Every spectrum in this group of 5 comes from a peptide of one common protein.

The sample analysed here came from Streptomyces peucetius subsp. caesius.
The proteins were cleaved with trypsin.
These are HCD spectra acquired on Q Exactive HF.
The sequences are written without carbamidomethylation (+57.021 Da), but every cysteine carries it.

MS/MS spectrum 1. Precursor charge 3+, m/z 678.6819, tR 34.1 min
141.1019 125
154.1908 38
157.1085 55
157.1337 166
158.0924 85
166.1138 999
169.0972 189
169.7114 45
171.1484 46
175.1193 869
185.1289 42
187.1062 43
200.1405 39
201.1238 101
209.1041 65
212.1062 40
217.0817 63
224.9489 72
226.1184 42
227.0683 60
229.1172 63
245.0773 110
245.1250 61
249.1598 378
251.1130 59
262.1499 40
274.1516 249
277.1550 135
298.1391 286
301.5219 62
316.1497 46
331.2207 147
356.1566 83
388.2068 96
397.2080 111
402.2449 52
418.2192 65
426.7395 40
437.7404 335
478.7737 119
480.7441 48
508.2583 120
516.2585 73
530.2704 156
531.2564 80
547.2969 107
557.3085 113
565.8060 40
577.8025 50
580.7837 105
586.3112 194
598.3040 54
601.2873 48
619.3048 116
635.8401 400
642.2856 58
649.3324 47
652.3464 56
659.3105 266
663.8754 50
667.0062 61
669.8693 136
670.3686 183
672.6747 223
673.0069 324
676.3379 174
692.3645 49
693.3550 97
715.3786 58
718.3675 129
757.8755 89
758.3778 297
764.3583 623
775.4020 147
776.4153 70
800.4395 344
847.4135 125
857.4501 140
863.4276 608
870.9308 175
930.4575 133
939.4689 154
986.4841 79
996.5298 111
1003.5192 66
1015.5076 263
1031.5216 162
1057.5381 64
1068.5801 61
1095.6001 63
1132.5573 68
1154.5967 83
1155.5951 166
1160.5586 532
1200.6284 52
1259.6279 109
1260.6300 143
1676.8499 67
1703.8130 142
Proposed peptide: YLSREDVPAEVVESERR (99%)
Interpreted peaks: internal PA-CO 141.1019, y(1)-H2O 157.1085, y(1)-NH3 158.0924, y(2)++ 166.1138, internal PA 169.0972, y(1) 175.1193, internal LS 201.1238, internal ES 217.0817, internal ED-H2O 227.0683, internal EV 229.1172, internal ED 245.0773, a(2) 249.1598, y(4)++ 274.1516, b(2) 277.1550, internal PAE 298.1391, internal VES 316.1497, y(2) 331.2207, y(6)++ 388.2068, internal VPAE 397.2080, y(7)++ 437.7404, b(8)++ 480.7441, b(9)++ 516.2585, y(4)-NH3 530.2704, y(4) 547.2969, b(10)++ 580.7837, y(10)++ 586.3112, y(11)++ 635.8401, b(5) 649.3324, y(5)-NH3 659.3105, prec-H2O+++ 672.6747, prec-NH3+++ 673.0069, y(5) 676.3379, y(12)++ 693.3550, y(13)++ 757.8755, y(6)-NH3 758.3778, b(6) 764.3583, y(6) 775.4020, y(7)-NH3 857.4501, b(7) 863.4276, y(15)-NH3++ 870.9308, b(16)++ 930.4575, y(8)-NH3 986.4841, y(8) 1003.5192, b(9) 1031.5216, y(9)-NH3 1057.5381, a(10) 1132.5573, b(10) 1160.5586, b(11) 1259.6279, b(11) M+1 1260.6300, b(15) 1703.8130

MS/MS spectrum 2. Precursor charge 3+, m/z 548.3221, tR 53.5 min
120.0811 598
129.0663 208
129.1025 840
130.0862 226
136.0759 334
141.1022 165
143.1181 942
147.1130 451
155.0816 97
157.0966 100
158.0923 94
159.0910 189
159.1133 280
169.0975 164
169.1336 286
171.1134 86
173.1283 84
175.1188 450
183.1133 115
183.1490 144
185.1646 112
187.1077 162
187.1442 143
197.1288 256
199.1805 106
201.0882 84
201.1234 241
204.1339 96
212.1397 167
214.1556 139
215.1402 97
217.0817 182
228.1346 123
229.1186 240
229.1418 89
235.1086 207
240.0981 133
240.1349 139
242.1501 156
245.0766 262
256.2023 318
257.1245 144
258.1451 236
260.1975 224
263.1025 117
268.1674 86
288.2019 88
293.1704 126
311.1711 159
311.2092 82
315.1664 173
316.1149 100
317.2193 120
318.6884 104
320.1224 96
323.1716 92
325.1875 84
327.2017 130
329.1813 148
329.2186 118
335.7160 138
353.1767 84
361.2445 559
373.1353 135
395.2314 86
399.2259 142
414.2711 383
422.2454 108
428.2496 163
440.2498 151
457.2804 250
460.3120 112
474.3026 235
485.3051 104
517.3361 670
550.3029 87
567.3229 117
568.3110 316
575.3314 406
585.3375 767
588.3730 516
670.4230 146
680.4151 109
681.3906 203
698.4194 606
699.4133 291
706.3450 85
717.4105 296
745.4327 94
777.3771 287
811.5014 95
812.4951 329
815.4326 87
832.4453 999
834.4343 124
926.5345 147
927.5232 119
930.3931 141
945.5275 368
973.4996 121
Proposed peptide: KTVQQILDEAGVTLK (90%)
Interpreted peaks: y(1)-H2O 129.1025, y(1)-NH3 130.0862, y(1) 147.1130, b(2)-H2O 212.1397, internal AGV 228.1346, b(4)++ 229.1418, internal GVT-H2O 240.1349, internal GVT 258.1451, y(2) 260.1975, b(5)++ 293.1704, internal TVQ-H2O 311.1711, b(3)-H2O 311.2092, internal DEA 316.1149, internal TVQ 329.1813, b(3) 329.2186, y(3) 361.2445, internal DEAG 373.1353, b(4)-NH3 440.2498, b(4) 457.2804, y(4) 460.3120, y(5) 517.3361, b(5)-H2O 567.3229, b(5)-NH3 568.3110, b(5) 585.3375, y(6) 588.3730, a(6) 670.4230, b(6)-H2O 680.4151, b(6)-NH3 681.3906, b(6) 698.4194, y(7)-H2O 699.4133, y(7) 717.4105, b(7) 811.5014, y(8) 832.4453, b(8) 926.5345, y(9)-H2O 927.5232, y(9) 945.5275

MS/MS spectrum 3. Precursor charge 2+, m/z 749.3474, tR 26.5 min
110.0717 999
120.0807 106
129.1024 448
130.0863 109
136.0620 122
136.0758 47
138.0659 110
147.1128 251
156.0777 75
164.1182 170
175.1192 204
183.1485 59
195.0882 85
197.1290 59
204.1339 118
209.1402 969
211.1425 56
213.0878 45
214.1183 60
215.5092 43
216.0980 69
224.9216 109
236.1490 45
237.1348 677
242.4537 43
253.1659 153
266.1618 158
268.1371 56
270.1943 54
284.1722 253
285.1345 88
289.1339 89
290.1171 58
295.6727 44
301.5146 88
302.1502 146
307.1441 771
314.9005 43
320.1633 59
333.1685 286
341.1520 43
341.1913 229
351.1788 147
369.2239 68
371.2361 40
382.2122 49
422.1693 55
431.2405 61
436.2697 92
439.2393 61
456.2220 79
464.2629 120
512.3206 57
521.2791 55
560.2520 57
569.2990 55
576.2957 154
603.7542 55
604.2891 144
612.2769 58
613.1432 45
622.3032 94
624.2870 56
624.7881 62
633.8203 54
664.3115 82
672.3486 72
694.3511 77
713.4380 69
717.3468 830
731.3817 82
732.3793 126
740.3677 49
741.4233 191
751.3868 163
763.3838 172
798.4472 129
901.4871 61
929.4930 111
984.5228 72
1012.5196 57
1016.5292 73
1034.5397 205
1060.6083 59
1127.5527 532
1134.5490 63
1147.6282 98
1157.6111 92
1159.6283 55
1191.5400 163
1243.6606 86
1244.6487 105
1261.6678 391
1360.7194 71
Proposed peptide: LRELTGAGMM(ox)DCK (90%) or LRELTGAGM(ox)MDCK (10%)
Interpreted peaks under the best match: y(1)-H2O 129.1024, y(1)-NH3 130.0863, y(1) 147.1128, b(2)-NH3 253.1659, b(2) 270.1943, y(2)-H2O 289.1339, y(2)-NH3 290.1171, y(2) 307.1441, a(3) 371.2361, b(3)-NH3 382.2122, y(3) 422.1693, b(4) 512.3206, prec-CH4SO++ 717.3468, b(7) 741.4233, b(8) 798.4472, a(9) 901.4871, b(9) 929.4930, b(10)-CH4SO 1012.5196, b(11)-CH4SO 1127.5527, b(11) 1191.5400

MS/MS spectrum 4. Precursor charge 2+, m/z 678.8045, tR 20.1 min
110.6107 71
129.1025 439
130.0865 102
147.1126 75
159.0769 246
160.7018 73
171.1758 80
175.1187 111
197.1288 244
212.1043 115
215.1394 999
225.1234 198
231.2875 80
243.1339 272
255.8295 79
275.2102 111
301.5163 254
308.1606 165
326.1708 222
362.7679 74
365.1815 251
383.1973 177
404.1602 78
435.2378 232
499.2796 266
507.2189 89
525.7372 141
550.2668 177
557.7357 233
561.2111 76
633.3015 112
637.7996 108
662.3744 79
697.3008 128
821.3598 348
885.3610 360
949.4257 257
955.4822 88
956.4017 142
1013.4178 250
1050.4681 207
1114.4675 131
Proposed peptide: ELTGAGMM(ox)DCKK (95%) or ELTGAGM(ox)MDCKK (5%)
Interpreted peaks under the best match: y(1)-H2O 129.1025, y(1)-NH3 130.0865, y(1) 147.1126, internal TG 159.0769, a(2) 215.1394, b(2)-H2O 225.1234, b(2) 243.1339, y(2) 275.2102, b(3)-H2O 326.1708, b(4)-H2O 383.1973, internal DCK 404.1602, y(3) 435.2378, y(9)++ 507.2189, y(10)-CH4SO++ 525.7372, y(4) 550.2668, y(10)++ 557.7357, y(5)-CH4SO 633.3015, y(5) 697.3008, y(7)-CH4SO 821.3598, y(7) 885.3610, y(9)-CH4SO 949.4257, y(8) 956.4017, y(9) 1013.4178, y(10)-CH4SO 1050.4681, y(10) 1114.4675

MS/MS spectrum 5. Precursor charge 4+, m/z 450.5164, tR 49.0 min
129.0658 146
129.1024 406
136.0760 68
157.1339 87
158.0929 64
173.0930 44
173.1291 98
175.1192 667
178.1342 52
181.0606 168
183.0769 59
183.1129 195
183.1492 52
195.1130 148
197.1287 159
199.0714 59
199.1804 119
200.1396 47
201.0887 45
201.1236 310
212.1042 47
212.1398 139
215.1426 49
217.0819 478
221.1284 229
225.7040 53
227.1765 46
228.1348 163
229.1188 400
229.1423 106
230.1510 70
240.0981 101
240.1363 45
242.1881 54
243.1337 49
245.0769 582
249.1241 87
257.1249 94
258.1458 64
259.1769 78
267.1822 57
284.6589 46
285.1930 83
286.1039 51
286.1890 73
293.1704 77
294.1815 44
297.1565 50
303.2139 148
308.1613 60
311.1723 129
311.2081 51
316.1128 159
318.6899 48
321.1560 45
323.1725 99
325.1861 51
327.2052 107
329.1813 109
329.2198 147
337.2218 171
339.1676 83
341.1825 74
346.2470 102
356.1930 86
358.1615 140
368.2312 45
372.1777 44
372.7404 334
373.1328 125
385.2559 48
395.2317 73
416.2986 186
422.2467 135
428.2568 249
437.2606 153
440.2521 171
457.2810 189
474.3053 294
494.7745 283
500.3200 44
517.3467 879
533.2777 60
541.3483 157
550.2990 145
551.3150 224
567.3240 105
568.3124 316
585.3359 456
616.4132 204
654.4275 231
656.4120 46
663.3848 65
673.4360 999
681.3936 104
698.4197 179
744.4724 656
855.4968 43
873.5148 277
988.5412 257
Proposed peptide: KTVQQILDEAGVTLKR (99%)
Interpreted peaks: internal AG 129.0658, y(1)-NH3 158.0929, internal EA-CO 173.0930, internal TV-CO 173.1291, y(1) 175.1192, internal EA-H2O 183.0769, internal TV-H2O 183.1129, internal IL-CO 199.1804, y(3)-NH3++ 200.1396, internal EA 201.0887, internal TV 201.1236, b(2)-H2O 212.1398, internal DE-CO 217.0819, internal IL 227.1765, internal VQ 228.1348, internal LD 229.1188, b(4)++ 229.1423, b(2) 230.1510, internal GVT-H2O 240.1363, internal LK 242.1881, internal DE 245.0769, internal QQ 257.1249, internal GVT 258.1458, y(4)++ 259.1769, b(5)-NH3++ 284.6589, y(2)-NH3 286.1890, b(5)++ 293.1704, y(2) 303.2139, internal TVQ-H2O 311.1723, b(3)-H2O 311.2081, internal DEA 316.1128, internal TVQ 329.1813, b(3) 329.2198, y(6)++ 337.2218, internal VQQ 356.1930, internal LDE 358.1615, y(7)++ 372.7404, internal DEAG 373.1328, y(3) 416.2986, y(8)-H2O++ 428.2568, y(8)++ 437.2606, b(4)-NH3 440.2521, b(4) 457.2810, y(9)++ 494.7745, y(4)-NH3 500.3200, y(4) 517.3467, y(10)++ 551.3150, b(5)-H2O 567.3240, b(5)-NH3 568.3124, b(5) 585.3359, y(5) 616.4132, y(6)-NH3 656.4120, y(6) 673.4360, b(6)-NH3 681.3936, b(6) 698.4197, y(7) 744.4724, y(8) 873.5148, y(9) 988.5412

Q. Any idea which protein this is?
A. Elongation factor Ts (tsf, A0ABY6ICE8).

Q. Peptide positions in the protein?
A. LRELTGAGMMDCK (12-24), ELTGAGMMDCKK (14-25), YLSREDVPAEVVESERR (195-211), KTVQQILDEAGVTLK (255-269), KTVQQILDEAGVTLKR (255-270).

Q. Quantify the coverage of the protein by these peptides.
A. In residues: 47 of 278, or 17%.